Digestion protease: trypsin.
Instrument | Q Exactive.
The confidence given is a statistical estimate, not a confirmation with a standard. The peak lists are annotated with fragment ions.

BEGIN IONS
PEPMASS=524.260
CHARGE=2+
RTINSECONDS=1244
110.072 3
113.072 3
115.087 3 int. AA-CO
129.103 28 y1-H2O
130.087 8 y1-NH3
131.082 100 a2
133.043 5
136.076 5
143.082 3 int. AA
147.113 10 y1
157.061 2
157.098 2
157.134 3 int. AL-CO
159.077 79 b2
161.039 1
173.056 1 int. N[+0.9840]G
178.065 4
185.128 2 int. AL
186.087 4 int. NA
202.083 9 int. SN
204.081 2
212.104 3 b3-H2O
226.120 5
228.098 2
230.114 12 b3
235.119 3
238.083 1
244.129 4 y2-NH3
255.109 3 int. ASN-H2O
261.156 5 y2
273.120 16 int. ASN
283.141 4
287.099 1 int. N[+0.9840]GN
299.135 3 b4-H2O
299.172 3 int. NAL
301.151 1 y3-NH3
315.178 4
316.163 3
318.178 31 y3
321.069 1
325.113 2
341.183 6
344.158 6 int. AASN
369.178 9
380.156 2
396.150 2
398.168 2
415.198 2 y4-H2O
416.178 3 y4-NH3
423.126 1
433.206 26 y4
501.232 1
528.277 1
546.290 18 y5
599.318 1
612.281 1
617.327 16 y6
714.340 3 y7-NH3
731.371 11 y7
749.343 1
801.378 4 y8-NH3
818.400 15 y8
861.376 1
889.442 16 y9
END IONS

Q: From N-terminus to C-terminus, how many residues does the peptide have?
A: A total of 11 residues.

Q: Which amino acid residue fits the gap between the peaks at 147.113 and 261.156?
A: It works out to 114.043, which fits asparagine (N) (residue mass 114.043).

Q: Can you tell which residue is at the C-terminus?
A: Lysine, i.e. K.

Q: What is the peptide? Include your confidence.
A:
1) SAASNALN[+0.9840]GNK	99%

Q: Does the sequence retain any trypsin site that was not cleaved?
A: None present.